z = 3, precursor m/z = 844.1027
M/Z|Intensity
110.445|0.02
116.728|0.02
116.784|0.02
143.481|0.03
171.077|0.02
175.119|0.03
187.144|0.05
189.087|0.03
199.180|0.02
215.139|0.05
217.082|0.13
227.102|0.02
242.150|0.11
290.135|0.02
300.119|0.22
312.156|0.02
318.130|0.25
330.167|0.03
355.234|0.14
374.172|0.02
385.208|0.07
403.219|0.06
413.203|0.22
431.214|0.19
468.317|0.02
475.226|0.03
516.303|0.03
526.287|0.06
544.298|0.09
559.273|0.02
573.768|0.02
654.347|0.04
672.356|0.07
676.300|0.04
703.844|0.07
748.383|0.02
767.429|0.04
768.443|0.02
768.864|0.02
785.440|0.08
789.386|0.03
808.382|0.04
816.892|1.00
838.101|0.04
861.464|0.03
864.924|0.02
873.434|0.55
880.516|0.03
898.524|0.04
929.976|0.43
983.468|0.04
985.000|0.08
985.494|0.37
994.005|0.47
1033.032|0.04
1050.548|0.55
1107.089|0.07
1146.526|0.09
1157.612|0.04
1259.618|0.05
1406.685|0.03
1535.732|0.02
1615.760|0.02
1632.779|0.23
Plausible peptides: {"TDTIIQLLPEFLYH[Carbamidomethyl]LSNGNER": "90%"}
PTMs: carbamidomethylation on H14 | Precursor mass error: -0.0 ppm | Share of listed intensity explained: 95% | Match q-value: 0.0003 | Protein: Condensin complex subunit 1 (dpy-28, Q9U2M1) | Residues: 1268-1288 | Taxon: Caenorhabditis elegans | Observed mass: 2529.286 Da | Stretches of unproven order: T1-D2, S16-N17, G18-E20
Matched peaks:
816.892  y13²⁺
873.434  y14²⁺
1050.548  y17²⁺
994.005  y16²⁺
929.976  y15²⁺
985.494  y16-NH3²⁺
318.130  b3
1632.779  y13
413.203  b4-H2O
300.119  b3-H2O
431.214  b4
355.234  internal IIQ
217.082  b2
242.150  internal IQ
1146.526  y9
544.298  b5
985.000  y16-H2O²⁺
785.440  b7
703.844  y11²⁺
672.356  b6
1107.089  y18²⁺
403.219  a4
526.287  b5-H2O
215.139  internal TI
187.144  internal TI-CO
1259.618  y10
983.468  y8
808.382  y13-NH3²⁺
838.101  p-H2O³⁺
767.429  b7-H2O
654.347  b6-H2O
898.524  b8
1157.612  y19²⁺
676.300  y6
175.119  y1
1406.685  y11
789.386  y7
516.303  a5
475.226  y4
880.516  b8-H2O
330.167  internal DTI
189.087  a2
374.172  internal PEF
468.317  internal IIQL
227.102  internal PE
1615.760  y13-NH3
573.768  y9²⁺
864.924  y14-NH3²⁺
312.156  internal DTI-H2O
290.135  a3
1535.732  y12

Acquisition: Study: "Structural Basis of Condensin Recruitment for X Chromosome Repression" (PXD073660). Organism(s): Caenorhabditis elegans. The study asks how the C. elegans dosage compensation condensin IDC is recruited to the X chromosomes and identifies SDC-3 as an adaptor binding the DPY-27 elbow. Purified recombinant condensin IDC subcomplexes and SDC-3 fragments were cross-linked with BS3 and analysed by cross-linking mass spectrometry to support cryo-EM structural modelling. The sample: treatment: BS3 cross-linking; dose: 0.5 mM BS3; extract: in-gel trypsin digest of cross-linked bands. Digest: trypsin. Measurements were performed with Orbitrap Ascend as the instrument.